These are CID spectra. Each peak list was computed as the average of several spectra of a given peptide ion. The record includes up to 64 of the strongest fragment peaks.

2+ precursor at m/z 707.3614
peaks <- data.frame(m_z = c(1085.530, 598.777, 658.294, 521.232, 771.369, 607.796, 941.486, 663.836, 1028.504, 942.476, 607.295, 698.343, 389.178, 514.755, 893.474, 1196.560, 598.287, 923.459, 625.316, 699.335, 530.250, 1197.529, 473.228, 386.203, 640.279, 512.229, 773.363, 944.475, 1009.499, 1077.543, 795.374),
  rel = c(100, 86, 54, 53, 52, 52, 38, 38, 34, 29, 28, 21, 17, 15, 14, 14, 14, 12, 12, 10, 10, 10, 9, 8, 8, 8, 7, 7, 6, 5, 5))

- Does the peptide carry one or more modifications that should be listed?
  No, none.

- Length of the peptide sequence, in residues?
  Peptide length = 13 residues.

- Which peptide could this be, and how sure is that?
  - SLQGSGLLHDQMK: 0.99

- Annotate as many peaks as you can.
  1085.530 (y(10)) | 598.777 (y(11)-17(2+)) | 658.294 (y(5)) | 521.232 (y(4)) | 771.369 (y(6)) | 941.486 (y(8)) | 663.836 (y(12)(2+)) | 1028.504 (y(9)) | 942.476 (y(8) M+1) | 607.295 (y(11)(2+)) | 698.343 (precursor-18(2+)) | 389.178 (y(3)-17) | 514.755 (y(9)(2+)) | 893.474 (b(9)) | 1196.560 (y(11)-17) | 598.287 (y(11)-18(2+)) | 923.459 (y(8)-18) | 625.316 (b(7)-18) | 530.250 (b(6)) | 473.228 (b(5)) | 386.203 (b(4)) | 640.279 (y(5)-18)

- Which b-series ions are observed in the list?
  b4, b5, b6 and b9.

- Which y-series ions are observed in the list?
  y4, y5, y6, y8, y9, y10, y11 and y12.